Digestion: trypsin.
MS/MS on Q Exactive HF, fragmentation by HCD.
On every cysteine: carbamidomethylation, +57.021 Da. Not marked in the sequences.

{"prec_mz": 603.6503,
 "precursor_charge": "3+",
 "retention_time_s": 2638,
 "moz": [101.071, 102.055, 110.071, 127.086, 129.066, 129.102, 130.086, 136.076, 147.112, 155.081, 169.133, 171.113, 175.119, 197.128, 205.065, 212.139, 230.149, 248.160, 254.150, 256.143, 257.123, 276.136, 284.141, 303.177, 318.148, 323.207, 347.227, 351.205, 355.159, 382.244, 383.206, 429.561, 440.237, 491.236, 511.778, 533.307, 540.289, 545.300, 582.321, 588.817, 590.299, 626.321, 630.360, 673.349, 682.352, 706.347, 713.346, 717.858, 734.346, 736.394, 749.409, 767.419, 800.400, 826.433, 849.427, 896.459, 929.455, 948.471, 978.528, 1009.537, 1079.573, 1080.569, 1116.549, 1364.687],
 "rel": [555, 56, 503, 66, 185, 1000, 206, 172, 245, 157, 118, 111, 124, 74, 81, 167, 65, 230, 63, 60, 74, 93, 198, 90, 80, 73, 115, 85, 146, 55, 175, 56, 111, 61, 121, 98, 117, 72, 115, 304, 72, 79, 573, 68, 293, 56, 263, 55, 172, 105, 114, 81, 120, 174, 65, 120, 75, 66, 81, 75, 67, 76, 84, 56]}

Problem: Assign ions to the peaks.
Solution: 147.112 -> y1 +K; 248.160 -> y2 +T; 347.227 -> y3 +V; 533.307 -> y4 +W; 630.360 -> y5 +P; 767.419 -> y6 +H; 896.459 -> y7 +E; 1009.537 -> y8 +I; 682.352 -> y12 2+; 171.113 -> b2 +LG; 318.148 -> b3 +M[Oxidation]; 800.400 -> b8; 590.299 -> b11 2+ +IEH; 129.102 -> y1-H2O; 130.086 -> y1-NH3; 230.149 -> y2-H2O; 749.409 -> y6-H2O; 673.349 -> y12-H2O 2+; 254.150 -> b3-CH4SO; 382.244 -> b4-CH4SO; 736.394 -> b8-CH4SO; 978.528 -> b10-CH4SO; 582.321 -> precursor-CH4SO 3+; 355.159 -> internal PGEA; 383.206 -> internal PWV; 102.055 -> immonium E; 110.071 -> immonium H

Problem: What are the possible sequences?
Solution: LGM[Oxidation]KPGEAIEHPWVTK 0.99